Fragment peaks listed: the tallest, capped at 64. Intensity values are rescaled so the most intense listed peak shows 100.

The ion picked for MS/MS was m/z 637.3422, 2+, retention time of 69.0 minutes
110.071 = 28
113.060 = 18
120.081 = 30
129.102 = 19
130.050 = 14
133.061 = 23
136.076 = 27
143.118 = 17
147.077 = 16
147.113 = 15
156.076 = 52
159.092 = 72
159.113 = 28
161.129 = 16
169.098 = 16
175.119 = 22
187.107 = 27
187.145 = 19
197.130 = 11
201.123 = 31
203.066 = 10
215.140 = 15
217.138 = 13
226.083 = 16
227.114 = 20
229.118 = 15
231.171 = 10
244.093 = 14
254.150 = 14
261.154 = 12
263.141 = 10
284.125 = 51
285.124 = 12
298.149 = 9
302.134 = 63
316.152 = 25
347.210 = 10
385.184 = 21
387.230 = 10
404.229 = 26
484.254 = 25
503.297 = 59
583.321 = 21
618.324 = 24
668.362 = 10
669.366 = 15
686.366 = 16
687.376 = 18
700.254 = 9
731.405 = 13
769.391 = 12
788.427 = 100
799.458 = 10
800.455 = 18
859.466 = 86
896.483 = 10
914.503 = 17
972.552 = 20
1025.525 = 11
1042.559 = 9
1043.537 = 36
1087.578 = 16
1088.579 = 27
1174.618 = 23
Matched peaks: none
What it could be: none found

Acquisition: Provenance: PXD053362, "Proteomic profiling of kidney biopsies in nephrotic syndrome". Species: Homo sapiens. The sample: material: laser-microdissected kidney biopsy tissue (FFPE); clinical group: idiopathic nephrotic syndrome. Cleaved with trypsin. Mass spectrometer Orbitrap Exploris 480, fragmentation HCD.